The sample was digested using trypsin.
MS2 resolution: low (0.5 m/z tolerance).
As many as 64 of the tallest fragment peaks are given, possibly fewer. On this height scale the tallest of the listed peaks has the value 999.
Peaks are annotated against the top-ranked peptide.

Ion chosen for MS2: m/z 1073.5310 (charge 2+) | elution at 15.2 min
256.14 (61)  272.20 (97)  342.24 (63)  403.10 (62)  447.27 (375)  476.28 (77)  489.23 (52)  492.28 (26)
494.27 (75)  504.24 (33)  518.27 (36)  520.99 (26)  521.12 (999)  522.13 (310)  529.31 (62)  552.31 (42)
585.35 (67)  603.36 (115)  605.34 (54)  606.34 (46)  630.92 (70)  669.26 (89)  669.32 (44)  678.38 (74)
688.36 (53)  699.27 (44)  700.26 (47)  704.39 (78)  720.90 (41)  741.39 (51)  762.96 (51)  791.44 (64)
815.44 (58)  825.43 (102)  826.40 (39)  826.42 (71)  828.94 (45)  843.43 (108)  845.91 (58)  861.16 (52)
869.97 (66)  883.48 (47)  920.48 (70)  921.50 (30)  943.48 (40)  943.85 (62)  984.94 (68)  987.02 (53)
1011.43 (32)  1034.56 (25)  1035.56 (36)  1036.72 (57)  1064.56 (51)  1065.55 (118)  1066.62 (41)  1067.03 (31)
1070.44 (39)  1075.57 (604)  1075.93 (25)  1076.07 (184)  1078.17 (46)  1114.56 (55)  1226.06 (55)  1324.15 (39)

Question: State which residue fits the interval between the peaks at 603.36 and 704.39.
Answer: The gap comes to 101.03. The residue that fits is threonine (T), residue mass 101.05.

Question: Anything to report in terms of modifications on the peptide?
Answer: No modifications to list.

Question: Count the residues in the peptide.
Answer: Peptide length = 21 residues.

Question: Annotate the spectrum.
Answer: 447.27 is y4; 603.36 is y6; 704.39 is y7; 791.44 is y8; 920.48 is y9; 720.90 is y14(2+); 828.94 is y16(2+); 272.20 is b3; 605.34 is b6; 843.43 is b8; 529.31 is y5-17; 585.35 is y6-18; 1114.56 is y11-18; 688.36 is b7-18; 825.43 is b8-18; 669.26 is b13-18(2+); 678.38 is a7; 815.44 is a8; 1064.56 is p-18(2+); 921.50 is y9 M+1

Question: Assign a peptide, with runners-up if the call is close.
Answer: GTIAFDTHGNVIESTGVGSQR 0.99

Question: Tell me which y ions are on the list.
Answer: y4, y6, y7, y8, y9, y14 and y16.

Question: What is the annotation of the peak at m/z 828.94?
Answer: m/z: 828.94 | Ion: y16(2+) | Description: the last 16 residues (DTHGNVIESTGVGSQR), charge 2+

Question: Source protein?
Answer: Protein EGO2 (EGO2, Q3E830), residues 11 to 31.